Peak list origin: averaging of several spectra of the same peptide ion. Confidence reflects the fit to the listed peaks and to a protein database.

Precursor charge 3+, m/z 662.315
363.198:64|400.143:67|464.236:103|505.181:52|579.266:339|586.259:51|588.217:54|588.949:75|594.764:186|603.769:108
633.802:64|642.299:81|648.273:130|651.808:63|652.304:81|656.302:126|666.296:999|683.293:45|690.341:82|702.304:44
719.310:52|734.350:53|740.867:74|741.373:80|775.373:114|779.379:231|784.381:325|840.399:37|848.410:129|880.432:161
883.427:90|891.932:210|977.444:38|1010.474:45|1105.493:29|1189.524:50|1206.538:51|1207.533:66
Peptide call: SDSQSTLKEETLSDTTSR (prob. 99%)
Modifications: none | Cleavages seen: 12 of 17
Fragment matches: 363.198 y3; 464.236 y4; 579.266 y5; 666.296 y6; 779.379 y7; 880.432 y8; 633.802 y11^2; 690.341 y12^2; 740.867 y13^2; 784.381 y14^2; 848.410 y15^2; 891.932 y16^2; 505.181 b5; 719.310 b7; 1105.493 b10; 1206.538 b11; 603.769 b11^2; 775.373 y14-H2O^2; 883.427 y16-NH3^2; 400.143 b4-H2O; 588.217 b6-H2O; 594.764 b11-H2O^2; 656.302 prec-H2O^3; 741.373 y13^2 iso1; 1207.533 b11 iso1

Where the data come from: Taxon: Zea mays. Fragmentation used: CID.